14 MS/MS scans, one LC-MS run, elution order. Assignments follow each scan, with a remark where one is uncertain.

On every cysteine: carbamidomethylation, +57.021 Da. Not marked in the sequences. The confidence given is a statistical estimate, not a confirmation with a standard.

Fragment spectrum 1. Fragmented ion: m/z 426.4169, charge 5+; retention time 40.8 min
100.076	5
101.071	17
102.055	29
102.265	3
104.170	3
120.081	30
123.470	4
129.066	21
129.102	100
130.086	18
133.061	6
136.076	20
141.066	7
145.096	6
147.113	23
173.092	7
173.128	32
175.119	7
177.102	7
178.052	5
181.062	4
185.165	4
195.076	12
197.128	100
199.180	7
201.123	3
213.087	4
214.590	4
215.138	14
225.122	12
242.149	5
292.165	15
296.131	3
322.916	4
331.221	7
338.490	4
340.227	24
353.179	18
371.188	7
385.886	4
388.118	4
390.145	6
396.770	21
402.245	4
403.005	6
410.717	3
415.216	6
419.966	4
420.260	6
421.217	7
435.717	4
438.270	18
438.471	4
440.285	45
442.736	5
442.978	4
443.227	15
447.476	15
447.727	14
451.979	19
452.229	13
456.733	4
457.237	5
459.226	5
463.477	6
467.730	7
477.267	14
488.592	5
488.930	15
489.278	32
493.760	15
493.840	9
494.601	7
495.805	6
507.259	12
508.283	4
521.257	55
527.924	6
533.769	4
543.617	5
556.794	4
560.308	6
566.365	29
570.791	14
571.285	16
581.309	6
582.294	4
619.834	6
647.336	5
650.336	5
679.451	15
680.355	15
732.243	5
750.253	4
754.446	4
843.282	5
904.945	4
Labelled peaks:
147.113	y1 +K
438.270	y3 +YK
566.365	y4 +K
679.451	y5 +I
340.227	y5^2
396.770	y6^2 +L
440.285	y7^2 +S
619.834	y10^2 +DDE
494.601	y12^3 +DK
543.617	y13^3 +M[Oxidation]
371.188	b3 +ELQ
129.102	y1-H2O
130.086	y1-NH3
420.260	y3-H2O
495.805	y8-H2O^2
225.122	b2-H2O
353.179	b3-H2O
102.055	a1
215.138	a2
101.071	Imm-Q
136.076	Imm-Y
Likeliest peptide: ELQEM[Oxidation]DKDDESLIKYKK (99%)
Molecular formula: C91H150N22O34S
Explained intensity: 37%
Organism: Homo sapiens

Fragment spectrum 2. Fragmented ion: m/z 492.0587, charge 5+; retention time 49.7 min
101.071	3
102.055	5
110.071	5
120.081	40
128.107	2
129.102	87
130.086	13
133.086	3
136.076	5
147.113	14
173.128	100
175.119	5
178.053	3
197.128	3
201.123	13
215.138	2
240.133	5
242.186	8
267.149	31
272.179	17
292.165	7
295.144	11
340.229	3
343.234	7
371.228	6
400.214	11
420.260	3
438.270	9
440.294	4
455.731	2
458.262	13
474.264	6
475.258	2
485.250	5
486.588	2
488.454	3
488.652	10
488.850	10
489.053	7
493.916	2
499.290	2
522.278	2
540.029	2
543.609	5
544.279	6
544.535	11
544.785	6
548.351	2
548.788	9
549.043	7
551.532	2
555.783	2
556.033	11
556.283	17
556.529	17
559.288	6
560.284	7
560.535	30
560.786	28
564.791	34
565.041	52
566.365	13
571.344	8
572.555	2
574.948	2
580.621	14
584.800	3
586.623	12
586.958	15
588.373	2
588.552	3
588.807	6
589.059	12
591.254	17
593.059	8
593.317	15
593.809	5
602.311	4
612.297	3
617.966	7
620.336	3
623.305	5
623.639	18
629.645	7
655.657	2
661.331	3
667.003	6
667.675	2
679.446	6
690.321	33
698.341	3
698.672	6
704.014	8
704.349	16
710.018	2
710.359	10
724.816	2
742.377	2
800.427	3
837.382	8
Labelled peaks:
147.113	y1 +K
438.270	y3 +YK
566.365	y4 +K
679.446	y5 +I
340.229	y5^2
440.294	y7^2 +SL
543.609	y13^3
586.623	y14^3 +E
667.003	y16^3 +LQ
710.018	y17^3 +E
201.123	b2 +SL
458.262	b4 +KE
571.344	b5 +L
129.102	y1-H2O
130.086	y1-NH3
420.260	y3-H2O
548.351	y4-H2O
173.128	a2
488.454	prec-H2O^5
488.652	prec-NH3^5
371.228	internal-LKE
499.290	internal-KELQ
101.071	Imm-Q
102.055	Imm-E
136.076	Imm-Y
488.850	prec-NH3^5+i
489.053	prec-NH3^5+2i
586.958	y14^3+i
Likeliest peptide: SLKELQEM[Oxidation]DKDDESLIKYKK (99%)
Molecular formula: C106H178N26O38S
Explained intensity: 36%
Organism: Homo sapiens

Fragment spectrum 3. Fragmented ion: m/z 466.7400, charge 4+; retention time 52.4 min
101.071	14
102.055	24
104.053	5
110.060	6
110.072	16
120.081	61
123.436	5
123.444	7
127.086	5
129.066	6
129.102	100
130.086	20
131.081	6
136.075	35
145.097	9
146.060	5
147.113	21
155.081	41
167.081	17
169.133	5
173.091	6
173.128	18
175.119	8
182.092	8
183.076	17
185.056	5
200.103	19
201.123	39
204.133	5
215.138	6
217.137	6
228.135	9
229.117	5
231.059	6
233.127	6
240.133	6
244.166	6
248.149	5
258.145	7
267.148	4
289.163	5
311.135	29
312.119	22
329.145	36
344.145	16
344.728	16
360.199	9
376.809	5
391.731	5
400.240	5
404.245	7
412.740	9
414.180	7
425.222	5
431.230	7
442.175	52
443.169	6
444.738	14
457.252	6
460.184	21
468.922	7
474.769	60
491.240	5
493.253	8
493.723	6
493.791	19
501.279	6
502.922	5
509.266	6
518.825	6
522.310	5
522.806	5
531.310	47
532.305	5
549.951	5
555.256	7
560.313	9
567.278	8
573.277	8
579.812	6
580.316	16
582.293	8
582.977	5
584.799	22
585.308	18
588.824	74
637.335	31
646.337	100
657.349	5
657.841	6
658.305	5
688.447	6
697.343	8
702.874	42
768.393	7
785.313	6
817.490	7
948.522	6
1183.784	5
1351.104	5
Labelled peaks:
147.113	y1 +K
404.245	y3 +KE
688.447	y5 +KR
344.728	y5^2
817.490	y6 +E
948.522	y7 +M
474.769	y7^2
531.310	y8^2 +L
588.824	y9^2 +D
646.337	y10^2 +D
431.230	y10^3
702.874	y11^2 +L
468.922	y11^3
768.393	y12^2 +M
200.103	b2 +QA
329.145	b3 +E
460.184	b4 +M
573.277	b5 +L
129.102	y1-H2O
130.086	y1-NH3
258.145	y2-H2O
400.240	y6-H2O^2
522.310	y8-H2O^2
579.812	y9-H2O^2
580.316	y9-NH3^2
637.335	y10-H2O^2
182.092	b2-H2O
183.076	b2-NH3
311.135	b3-H2O
312.119	b3-NH3
442.175	b4-H2O
555.256	b5-H2O
785.313	b7-H2O
101.071	a1
201.123	internal-LD-CO
229.117	internal-LD
231.059	internal-DD
344.145	internal-LDD
102.055	Imm-E
104.053	Imm-M
Likeliest peptide: QAEMLDDLMEKRKEK (99%)
Molecular formula: C77H134N22O27S2
Explained intensity: 62%
Organism: Homo sapiens

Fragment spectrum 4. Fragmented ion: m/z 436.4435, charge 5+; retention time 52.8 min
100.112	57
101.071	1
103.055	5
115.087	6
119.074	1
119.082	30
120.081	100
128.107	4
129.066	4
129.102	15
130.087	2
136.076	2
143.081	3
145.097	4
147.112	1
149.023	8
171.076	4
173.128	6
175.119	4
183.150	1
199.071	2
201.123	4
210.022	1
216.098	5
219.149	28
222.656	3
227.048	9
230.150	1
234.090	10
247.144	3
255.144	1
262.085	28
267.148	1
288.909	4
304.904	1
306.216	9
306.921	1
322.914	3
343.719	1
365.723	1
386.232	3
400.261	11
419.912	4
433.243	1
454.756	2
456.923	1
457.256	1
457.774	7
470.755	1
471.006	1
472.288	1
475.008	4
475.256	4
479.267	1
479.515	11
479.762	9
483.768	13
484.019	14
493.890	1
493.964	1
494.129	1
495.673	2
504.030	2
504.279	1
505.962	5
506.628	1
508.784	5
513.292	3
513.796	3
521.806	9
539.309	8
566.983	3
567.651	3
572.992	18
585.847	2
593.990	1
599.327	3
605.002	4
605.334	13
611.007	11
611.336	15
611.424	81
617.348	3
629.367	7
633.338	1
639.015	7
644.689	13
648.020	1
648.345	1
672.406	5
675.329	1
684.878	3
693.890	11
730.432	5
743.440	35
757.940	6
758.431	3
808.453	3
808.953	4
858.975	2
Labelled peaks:
175.119	y1 +R
222.656	y3^2 +RL
343.719	y5^2 +LE
400.261	y6^2 +L
457.774	y7^2 +D
521.806	y8^2 +Q
585.847	y9^2 +K
629.367	y10^2 +S
419.912	y10^3
693.890	y11^2 +E
757.940	y12^2 +K
808.453	y13^2 +T
539.309	y13^3
572.992	y14^3 +T
611.007	y15^3 +N
644.689	y16^3 +T
247.144	b2 +FV
513.292	y8-NH3^2
684.878	y11-H2O^2
219.149	a2
101.071	Imm-Q
120.081	Imm-F
513.796	y8-NH3^2+i
611.336	y15^3+i
808.953	y13^2+i
Likeliest peptide: FVTNTTKESKQDLLERLR (99%)
Molecular formula: C94H160N28O31
Explained intensity: 36%
Organism: Homo sapiens

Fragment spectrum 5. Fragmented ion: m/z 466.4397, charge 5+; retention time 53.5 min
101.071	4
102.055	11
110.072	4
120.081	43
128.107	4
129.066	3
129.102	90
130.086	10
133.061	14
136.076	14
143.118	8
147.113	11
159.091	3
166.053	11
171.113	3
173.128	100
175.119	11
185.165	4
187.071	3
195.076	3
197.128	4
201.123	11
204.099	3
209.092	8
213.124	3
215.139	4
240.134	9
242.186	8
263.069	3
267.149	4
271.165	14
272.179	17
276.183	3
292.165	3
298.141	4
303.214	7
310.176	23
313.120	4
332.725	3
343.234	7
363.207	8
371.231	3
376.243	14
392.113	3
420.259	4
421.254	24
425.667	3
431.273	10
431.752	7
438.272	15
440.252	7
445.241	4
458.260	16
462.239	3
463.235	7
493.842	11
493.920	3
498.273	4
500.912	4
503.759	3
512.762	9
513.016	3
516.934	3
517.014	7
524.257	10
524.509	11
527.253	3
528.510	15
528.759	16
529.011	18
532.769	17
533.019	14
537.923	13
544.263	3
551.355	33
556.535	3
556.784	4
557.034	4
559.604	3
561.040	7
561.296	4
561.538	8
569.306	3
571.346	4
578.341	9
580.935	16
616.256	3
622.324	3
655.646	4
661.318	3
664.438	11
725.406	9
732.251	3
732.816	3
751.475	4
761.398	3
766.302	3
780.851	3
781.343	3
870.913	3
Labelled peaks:
147.113	y1 +K
310.176	y2 +Y
438.272	y3 +K
551.355	y4 +I
276.183	y4^2
664.438	y5 +L
332.725	y5^2
751.475	y6 +S
376.243	y6^2
498.273	y8^2 +DE
500.912	y12^3
201.123	b2 +SL
458.260	b4 +KE
571.346	b5 +L
129.102	y1-H2O
130.086	y1-NH3
292.165	y2-H2O
420.259	y3-H2O
431.752	y7-H2O^2
870.913	y14-NH3^2
440.252	b4-H2O
780.851	b13-NH3^2
173.128	a2
371.231	internal-LKE
392.113	internal-EM[Oxidation]D
101.071	Imm-Q
102.055	Imm-E
136.076	Imm-Y
Likeliest peptide: SLKELQEM[Oxidation]DKDDESLIKYK (99%)
Molecular formula: C100H166N24O37S
Explained intensity: 44%
Organism: Homo sapiens

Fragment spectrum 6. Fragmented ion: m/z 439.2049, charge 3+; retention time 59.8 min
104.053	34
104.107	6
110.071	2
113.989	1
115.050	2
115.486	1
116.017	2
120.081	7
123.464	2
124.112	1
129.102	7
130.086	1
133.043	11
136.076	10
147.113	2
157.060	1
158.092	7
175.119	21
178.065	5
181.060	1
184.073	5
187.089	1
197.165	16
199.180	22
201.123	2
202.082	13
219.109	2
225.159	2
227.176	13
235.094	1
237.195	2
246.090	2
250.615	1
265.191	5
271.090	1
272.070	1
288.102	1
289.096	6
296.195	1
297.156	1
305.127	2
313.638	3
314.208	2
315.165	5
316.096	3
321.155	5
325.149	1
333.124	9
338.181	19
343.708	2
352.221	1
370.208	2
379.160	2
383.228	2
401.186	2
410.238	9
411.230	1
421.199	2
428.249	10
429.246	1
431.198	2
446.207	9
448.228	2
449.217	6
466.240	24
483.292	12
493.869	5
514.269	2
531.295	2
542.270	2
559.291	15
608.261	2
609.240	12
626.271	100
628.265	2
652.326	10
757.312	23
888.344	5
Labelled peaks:
175.119	y1 +R
338.181	y2 +Y
466.240	y3 +Q
626.271	y4 +C
313.638	y4^2
757.312	y5 +M
379.160	y5^2
888.344	y6 +M
227.176	b2 +LL
314.208	b3 +S
428.249	b4 +N
559.291	b5 +M
158.092	y1-NH3
321.155	y2-NH3
448.228	y3-H2O
449.217	y3-NH3
608.261	y4-H2O
609.240	y4-NH3
305.127	y4-NH3^2
296.195	b3-H2O
410.238	b4-H2O
199.180	a2
531.295	a5
184.073	internal-SN-H2O
201.123	internal-LS
202.082	internal-SN
246.090	internal-NM
289.096	internal-CQ
297.156	internal-LSN-H2O
315.165	internal-LSN
333.124	internal-SNM
446.207	internal-LSNM
104.053	Imm-M
133.043	Imm-C(cam)
136.076	Imm-Y
Likeliest peptide: LLSNMMCQYR (99%)
Molecular formula: C54H90N16O16S3
Explained intensity: 76%
Organism: Homo sapiens

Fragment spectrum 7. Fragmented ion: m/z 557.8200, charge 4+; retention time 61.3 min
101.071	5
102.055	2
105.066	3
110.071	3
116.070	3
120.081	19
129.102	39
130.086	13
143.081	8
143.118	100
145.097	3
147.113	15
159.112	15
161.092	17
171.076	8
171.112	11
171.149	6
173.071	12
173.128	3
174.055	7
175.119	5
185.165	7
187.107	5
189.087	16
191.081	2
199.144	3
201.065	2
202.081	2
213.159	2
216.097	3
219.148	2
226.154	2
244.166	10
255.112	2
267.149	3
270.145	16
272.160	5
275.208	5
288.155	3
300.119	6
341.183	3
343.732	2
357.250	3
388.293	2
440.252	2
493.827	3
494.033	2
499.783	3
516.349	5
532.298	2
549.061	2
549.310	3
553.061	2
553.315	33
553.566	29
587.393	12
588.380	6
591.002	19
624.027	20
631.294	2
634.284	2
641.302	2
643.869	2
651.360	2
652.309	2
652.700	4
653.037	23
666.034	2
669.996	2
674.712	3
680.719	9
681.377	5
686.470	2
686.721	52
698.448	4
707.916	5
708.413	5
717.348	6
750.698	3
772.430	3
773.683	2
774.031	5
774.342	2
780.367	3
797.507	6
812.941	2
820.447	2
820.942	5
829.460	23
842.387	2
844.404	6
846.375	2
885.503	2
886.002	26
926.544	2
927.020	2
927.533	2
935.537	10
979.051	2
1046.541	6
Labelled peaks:
147.113	y1 +K
275.208	y2 +K
388.293	y3 +L
516.349	y4 +Q
587.393	y5 +A
343.732	y6^2 +V
643.869	y11^2
707.916	y12^2 +K
772.430	y13^2 +Q[Deamidated]
829.460	y14^2 +N
553.315	y14^3
886.002	y15^2 +I
591.002	y15^3
935.537	y16^2 +V
624.027	y16^3
979.051	y17^2 +S
653.037	y17^3
686.721	y18^3 +T
171.112	b2 +GL
272.160	b3 +T
129.102	y1-H2O
130.086	y1-NH3
820.447	y14-H2O^2
820.942	y14-NH3^2
927.020	y16-NH3^2
341.183	b4-H2O
440.252	b5-H2O
143.118	a2
244.166	a3
553.566	prec-NH3^4
159.112	internal-SV-CO
161.092	internal-TS-CO
171.076	internal-TS-H2O
185.165	internal-VI-CO
187.107	internal-SV
189.087	internal-TS
213.159	internal-VI
270.145	internal-TSV-H2O
288.155	internal-TSV
101.071	Imm-Q
102.055	Imm-E
708.413	y12^2+i
Likeliest peptide: GLTSVINQ[Deamidated]KLKDDEVAQLKK (50%); alternatively GLTSVIN[Deamidated]QKLKDDEVAQLKK (45%)
Organism: Homo sapiens

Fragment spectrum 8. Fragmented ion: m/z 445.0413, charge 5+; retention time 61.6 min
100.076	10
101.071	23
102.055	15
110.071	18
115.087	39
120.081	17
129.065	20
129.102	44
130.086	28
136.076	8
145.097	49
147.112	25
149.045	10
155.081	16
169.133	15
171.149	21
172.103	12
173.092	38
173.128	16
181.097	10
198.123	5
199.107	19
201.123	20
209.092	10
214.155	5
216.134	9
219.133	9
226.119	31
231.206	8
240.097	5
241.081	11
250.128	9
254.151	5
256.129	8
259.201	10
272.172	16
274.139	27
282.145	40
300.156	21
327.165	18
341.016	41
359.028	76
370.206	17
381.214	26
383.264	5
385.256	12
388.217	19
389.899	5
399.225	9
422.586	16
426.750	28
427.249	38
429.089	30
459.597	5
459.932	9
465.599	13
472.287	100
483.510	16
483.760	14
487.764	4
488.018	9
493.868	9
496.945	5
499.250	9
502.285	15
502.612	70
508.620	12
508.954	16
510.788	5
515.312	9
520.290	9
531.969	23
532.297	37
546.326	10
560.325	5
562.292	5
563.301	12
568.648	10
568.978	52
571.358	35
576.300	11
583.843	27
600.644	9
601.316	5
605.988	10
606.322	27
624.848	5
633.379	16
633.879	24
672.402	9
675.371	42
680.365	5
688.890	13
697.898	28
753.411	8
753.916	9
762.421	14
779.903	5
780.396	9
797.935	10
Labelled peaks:
147.112	y1 +K
515.312	y8^2
583.843	y9^2 +H
633.379	y10^2 +V
422.586	y10^3
697.898	y11^2 +E
465.599	y11^3
762.421	y12^2 +Q[Deamidated]
508.620	y12^3
797.935	y13^2 +A
532.297	y13^3
173.092	b2 +TA
274.139	b3 +T
499.250	b5 +PQ
129.102	y1-H2O
130.086	y1-NH3
688.890	y11-H2O^2
753.411	y12-H2O^2
155.081	b2-H2O
256.129	b3-H2O
145.097	a2
327.165	internal-TPQ
101.071	Imm-Q
102.055	Imm-E
110.071	Imm-H
508.954	y12^3+i
633.879	y10^2+i
753.916	y12-H2O^2+i
Likeliest peptide: TATPQQAQ[Deamidated]EVHEKLRGWLK (98%)
Molecular formula: C98H157N29O30
Explained intensity: 31%
Organism: Homo sapiens

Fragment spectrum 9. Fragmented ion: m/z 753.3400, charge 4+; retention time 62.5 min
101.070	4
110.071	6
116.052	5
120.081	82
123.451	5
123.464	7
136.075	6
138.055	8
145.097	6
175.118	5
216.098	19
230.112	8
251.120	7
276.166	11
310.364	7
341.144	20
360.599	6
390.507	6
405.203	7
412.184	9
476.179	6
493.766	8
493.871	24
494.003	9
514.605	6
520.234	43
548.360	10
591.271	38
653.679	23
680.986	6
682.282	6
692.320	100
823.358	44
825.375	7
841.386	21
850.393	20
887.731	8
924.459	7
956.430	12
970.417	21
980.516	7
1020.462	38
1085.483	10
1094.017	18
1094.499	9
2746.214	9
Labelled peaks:
175.118	y1 +R
276.166	y2 +T
405.203	y3 +E
520.234	y4 +D
591.271	y5 +A
692.320	y6 +T
823.358	y7 +M
412.184	y7^2
970.417	y8 +F
216.098	b2 +SQ
476.179	b4 +EM
924.459	b8
850.393	b15^2
956.430	b17^2 +PD
1020.462	b18^2 +Q
1094.017	b19^2 +F
841.386	b15-H2O^2
1085.483	b19-NH3^2
341.144	internal-PDQ
101.070	Imm-Q
110.071	Imm-H
120.081	Imm-F
Likeliest peptide: SQEMVHLVNKESSETPDQFMTADETR picked at isotope +1 (70%); alternatively SQEMVHLVNKESSETPDQ[Deamidated]FMTADETR (20%)
Organism: Homo sapiens

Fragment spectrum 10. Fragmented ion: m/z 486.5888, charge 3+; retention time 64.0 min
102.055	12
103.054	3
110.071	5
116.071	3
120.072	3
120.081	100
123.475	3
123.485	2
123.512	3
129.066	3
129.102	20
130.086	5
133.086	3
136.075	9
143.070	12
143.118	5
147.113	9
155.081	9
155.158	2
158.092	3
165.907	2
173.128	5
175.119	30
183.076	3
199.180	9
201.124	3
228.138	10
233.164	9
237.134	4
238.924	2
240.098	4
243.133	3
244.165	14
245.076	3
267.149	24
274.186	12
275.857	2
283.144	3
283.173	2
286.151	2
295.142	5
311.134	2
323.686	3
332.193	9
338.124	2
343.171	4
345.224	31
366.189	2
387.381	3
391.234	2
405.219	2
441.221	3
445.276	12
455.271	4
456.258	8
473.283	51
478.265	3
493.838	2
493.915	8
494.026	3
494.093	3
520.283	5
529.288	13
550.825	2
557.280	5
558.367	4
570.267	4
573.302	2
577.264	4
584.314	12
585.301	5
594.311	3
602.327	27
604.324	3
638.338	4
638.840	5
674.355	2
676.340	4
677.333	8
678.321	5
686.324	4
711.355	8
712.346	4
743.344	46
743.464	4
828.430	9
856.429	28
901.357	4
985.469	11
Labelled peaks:
175.119	y1 +R
274.186	y2 +V
345.224	y3 +A
473.283	y4 +Q
602.327	y5 +E
529.288	y9^2
638.338	y11^2 +AF
183.076	b2 +[Gln->pyro-Glu]-QA
557.280	b5 +AFR
686.324	b6 +E
743.344	b7 +G
856.429	b8 +L
985.469	b9 +E
158.092	y1-NH3
455.271	y4-H2O
456.258	y4-NH3
584.314	y5-H2O
585.301	y5-NH3
520.283	y9-H2O^2
594.311	y10-NH3^2
155.081	a2
828.430	a8
243.133	internal-LE
286.151	internal-RE
343.171	internal-REG
102.055	Imm-E
120.081	Imm-F
638.840	y11^2+i
Likeliest peptide: [Gln->pyro-Glu]-QAAFREGLEQAVR (99%)
Molecular formula: C63H100N20O20
Explained intensity: 59%
Organism: Homo sapiens

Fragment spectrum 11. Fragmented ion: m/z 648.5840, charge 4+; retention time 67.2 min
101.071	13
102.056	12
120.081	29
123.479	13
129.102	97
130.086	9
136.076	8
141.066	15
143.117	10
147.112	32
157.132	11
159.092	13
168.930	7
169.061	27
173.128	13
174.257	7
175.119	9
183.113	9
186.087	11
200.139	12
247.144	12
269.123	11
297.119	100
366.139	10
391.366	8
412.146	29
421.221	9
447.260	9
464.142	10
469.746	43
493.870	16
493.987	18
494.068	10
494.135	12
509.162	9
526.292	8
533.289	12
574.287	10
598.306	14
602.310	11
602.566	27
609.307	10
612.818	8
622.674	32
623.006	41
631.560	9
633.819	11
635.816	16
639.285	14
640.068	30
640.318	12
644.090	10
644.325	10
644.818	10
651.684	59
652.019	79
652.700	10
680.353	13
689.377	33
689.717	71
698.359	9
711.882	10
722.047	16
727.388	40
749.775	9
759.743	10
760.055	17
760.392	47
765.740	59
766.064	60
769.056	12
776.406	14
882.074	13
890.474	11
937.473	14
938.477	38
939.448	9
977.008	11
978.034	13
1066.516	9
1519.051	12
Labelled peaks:
147.112	y1 +K
680.353	y5
937.473	y7 +WA
533.289	y8^2 +K
711.882	y11^2 +TQK
776.406	y12^2 +E
622.674	y15^3 +SVK
977.008	y16^2 +S
651.684	y16^3
689.377	y17^3 +L
727.388	y18^3 +N
765.740	y19^3 +D
169.061	b2 +[Gln->pyro-Glu]-QG
297.119	b3 +Q
412.146	b4 +D
129.102	y1-H2O
130.086	y1-NH3
509.162	b5-NH3
141.066	a2
269.123	a3
644.090	prec-H2O^4
644.325	prec-NH3^4
101.071	Imm-Q
102.056	Imm-E
136.076	Imm-Y
159.092	Imm-W
623.006	y15^3+i
652.019	y16^3+i
689.717	y17^3+i
Likeliest peptide: [Gln->pyro-Glu]-QGQDNLSSVKETQKKWAEQYLK (99%)
Molecular formula: C114H179N31O38
Explained intensity: 53%
Organism: Homo sapiens

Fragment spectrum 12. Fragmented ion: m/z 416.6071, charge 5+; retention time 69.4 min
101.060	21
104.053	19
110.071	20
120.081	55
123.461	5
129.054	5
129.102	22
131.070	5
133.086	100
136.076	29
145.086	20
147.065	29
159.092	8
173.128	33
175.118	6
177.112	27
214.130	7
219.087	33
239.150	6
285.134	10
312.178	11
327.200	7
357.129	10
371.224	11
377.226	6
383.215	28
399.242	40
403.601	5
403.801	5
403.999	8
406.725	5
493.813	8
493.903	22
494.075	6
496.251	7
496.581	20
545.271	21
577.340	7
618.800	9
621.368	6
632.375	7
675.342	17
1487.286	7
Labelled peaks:
175.118	y1 +R
312.178	y2 +H
383.215	y3 +A
618.800	y9^2
675.342	y10^2 +I
496.251	y11^3 +H
545.271	y12^3 +F
104.053	Imm-M
110.071	Imm-H
120.081	Imm-F
136.076	Imm-Y
159.092	Imm-W
Likeliest peptide: MNTVFHIWKYDNFAHR (90%)
Molecular formula: C97H135N27O23S
Explained intensity: 31%
Organism: Homo sapiens

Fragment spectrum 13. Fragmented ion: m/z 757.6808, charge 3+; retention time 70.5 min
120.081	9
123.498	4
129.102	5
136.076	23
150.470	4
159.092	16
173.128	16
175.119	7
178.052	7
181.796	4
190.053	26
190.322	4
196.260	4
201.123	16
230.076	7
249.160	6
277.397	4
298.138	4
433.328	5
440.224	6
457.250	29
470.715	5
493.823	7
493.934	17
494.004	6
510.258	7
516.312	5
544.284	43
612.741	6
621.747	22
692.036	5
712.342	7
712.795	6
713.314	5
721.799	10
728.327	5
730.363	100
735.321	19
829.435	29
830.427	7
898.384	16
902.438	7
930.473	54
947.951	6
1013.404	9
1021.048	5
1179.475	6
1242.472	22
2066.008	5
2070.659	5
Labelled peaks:
175.119	y1 +R
457.250	y4 +PQG
544.284	y5 +S
730.363	y6 +W
829.435	y7 +V
930.473	y8 +T
190.053	b1 +[Acetyl]-M[Oxidation]
735.321	b5
898.384	b6 +Y
1013.404	b7 +D
1242.472	b9 +ND
621.747	b9^2
721.799	b11^2 +VT
440.224	y4-NH3
712.342	y6-H2O
612.741	b9-H2O^2
712.795	b11-H2O^2
173.128	internal-VT-CO
201.123	internal-VT
230.076	internal-DN
120.081	Imm-F
136.076	Imm-Y
159.092	Imm-W
Likeliest peptide: [Acetyl]-M[Oxidation]FRNQYDNDVTVWSPQGR (99%)
Molecular formula: C98H143N29O32S
Explained intensity: 77%
Organism: Homo sapiens

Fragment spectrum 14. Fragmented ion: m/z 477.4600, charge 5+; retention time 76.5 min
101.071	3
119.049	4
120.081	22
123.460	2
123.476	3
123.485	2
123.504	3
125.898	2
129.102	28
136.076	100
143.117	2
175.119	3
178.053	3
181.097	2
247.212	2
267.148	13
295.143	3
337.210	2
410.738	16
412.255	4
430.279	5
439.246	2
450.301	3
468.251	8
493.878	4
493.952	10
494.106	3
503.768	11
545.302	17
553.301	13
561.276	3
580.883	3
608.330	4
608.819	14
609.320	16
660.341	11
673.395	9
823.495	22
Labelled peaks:
175.119	y1 +R
430.279	y4 +ALA
545.302	y5 +D
673.395	y6 +K
337.210	y6^2
410.738	y7^2 +F
468.251	y8^2 +D
503.768	y9^2 +A
553.301	y10^2 +V
823.495	b8
412.255	b8^2
608.819	y11-H2O^2
609.320	y11-NH3^2
143.117	a2
120.081	Imm-F
136.076	Imm-Y
Likeliest peptide: LGIKPSINYYQ[Deamidated]VADFKDALAR (60%); alternatively LGIKPSINYYQVADFKDALAR picked at isotope +1 (20%); alternatively LGIKPSIN[Deamidated]YYQVADFKDALAR (5%)
Organism: Homo sapiens

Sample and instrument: Sampled organism(s): Homo sapiens. Conditions of this sample: clinical group: acute myeloid leukemia; method: Q Exactive LC-MS/MS. The digestion used trypsin. Frag. method: HCD.